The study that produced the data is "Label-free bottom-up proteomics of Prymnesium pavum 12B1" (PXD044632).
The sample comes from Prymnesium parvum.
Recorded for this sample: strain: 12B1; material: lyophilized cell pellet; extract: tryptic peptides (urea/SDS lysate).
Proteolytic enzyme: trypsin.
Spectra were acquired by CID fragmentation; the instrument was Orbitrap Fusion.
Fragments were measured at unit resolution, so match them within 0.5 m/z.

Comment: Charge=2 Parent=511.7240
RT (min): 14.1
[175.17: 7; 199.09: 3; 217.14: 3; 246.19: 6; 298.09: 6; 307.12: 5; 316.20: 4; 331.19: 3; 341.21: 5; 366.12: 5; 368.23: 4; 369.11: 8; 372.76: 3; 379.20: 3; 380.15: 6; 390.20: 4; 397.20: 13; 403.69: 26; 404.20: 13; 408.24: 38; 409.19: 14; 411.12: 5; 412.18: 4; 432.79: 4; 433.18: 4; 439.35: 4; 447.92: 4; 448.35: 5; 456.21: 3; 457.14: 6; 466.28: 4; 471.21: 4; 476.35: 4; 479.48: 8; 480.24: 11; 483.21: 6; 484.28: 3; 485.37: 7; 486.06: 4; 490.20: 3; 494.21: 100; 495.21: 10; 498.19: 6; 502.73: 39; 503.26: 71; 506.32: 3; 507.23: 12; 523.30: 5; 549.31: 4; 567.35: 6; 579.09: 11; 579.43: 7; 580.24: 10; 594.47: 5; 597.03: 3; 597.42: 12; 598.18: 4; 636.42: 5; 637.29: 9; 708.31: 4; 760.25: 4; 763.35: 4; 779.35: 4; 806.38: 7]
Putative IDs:
1. ESPDSVTC[Carbamidomethyl]K (prob. 99%)
Elemental formula: C40H67N11O18S
Calculated monoisotopic mass: 1021.4386 Da
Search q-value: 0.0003
Protein's organism: Prymnesium parvum
Measured neutral mass: 1021.433 Da
Stretches of unproven order: E1-S2, P3-S5, C8-K9
Peak assignments: 307.12 = y2; 408.24 = y3; 507.23 = y4; 806.38 = y7; 403.69 = y7^2; 217.14 = b2; 390.20 = y3-H2O; 490.20 = y4-NH3; 199.09 = b2-H2O; 411.12 = b4-H2O; 498.19 = b5-H2O; 597.42 = b6-H2O; 502.73 = p-H2O^2; 409.19 = y3 M+1